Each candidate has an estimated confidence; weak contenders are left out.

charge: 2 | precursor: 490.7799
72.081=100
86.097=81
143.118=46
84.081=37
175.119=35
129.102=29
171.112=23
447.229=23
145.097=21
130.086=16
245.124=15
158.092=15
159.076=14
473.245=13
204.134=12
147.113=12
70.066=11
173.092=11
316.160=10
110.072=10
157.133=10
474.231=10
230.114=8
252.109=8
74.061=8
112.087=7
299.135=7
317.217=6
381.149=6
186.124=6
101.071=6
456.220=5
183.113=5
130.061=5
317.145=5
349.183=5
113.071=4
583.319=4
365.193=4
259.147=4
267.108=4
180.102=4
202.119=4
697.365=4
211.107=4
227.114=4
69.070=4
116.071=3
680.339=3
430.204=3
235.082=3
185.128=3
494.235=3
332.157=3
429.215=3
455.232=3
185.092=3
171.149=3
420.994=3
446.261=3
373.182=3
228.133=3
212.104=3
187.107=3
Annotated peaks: y1 at 147.113; y2 at 204.134; y3 at 317.217; y4 at 446.261; y5 at 583.319; y6 at 697.365; y6(2+) at 349.183; b2 at 171.112; y1-H2O at 129.102; y1-NH3 at 130.086; y2-H2O at 186.124; y2-NH3 at 187.107; y6-NH3 at 680.339; b5-H2O(2+) at 259.147; a2 at 143.118; internal AI-CO at 157.133; internal AI at 185.128; internal IN at 228.133; internal NH at 252.109; internal HE at 267.108; internal INH at 365.193; internal NHE at 381.149; internal INHE at 494.235; immonium V at 72.081; immonium K-NH3 at 84.081; immonium L/I at 86.097; immonium H at 110.072
Candidate: VAINHELGK
Confidence: 99%
Alternatives: none found
Monoisotopic mass: 979.5451 Da
Precursor mass error: +0.2 ppm
Explained intensity: 60%
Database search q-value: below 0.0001
Species: Priestia megaterium
Measured neutral mass: 979.545 Da
Residues whose order the peaks leave open: V1-A2

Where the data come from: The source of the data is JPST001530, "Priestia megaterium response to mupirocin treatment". The specimen is from Priestia megaterium NBRC 15308 = ATCC 14581. Sample conditions: strain: NBRC 15308 (ATCC 14581). The digesting enzyme was trypsin. The instrument was Q Exactive.